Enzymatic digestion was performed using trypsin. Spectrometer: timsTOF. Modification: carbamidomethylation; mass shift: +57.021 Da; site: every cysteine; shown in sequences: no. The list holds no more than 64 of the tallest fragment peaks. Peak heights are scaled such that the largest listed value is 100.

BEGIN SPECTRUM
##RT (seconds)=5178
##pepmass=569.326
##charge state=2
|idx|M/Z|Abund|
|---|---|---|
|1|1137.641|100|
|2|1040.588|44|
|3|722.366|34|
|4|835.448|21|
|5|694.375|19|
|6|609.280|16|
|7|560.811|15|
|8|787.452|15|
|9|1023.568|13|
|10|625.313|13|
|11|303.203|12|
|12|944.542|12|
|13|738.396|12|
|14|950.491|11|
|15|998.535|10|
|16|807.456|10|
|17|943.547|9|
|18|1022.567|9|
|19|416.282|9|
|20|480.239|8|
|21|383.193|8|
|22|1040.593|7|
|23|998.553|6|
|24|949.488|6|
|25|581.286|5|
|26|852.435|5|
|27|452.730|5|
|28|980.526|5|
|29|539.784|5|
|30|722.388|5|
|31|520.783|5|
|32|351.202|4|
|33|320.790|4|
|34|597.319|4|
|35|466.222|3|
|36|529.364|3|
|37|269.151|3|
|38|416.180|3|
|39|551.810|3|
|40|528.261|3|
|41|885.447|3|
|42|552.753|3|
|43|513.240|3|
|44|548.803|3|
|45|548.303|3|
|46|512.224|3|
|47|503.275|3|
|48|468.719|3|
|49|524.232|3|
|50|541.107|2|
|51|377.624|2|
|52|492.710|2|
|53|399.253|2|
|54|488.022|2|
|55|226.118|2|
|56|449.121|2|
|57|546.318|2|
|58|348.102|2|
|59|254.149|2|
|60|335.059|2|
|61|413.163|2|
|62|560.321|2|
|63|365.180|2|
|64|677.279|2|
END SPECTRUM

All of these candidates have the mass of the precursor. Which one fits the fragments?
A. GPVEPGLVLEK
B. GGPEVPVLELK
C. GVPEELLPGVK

C = GVPEELLPGVK. b and y ions matched in the spectrum: 3 for A, 1 for B and 6 for C.

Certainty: 90%
Peak identities:
  1137.641 precursor
  835.448 b8
  560.811 precursor-NH3 2+
  625.313 b6
  303.203 y3
  738.396 b7
  807.456 a8
  383.193 b4
  597.319 a6
  512.224 b5
  254.149 b3
  560.321 precursor-H2O 2+
  365.180 b4-H2O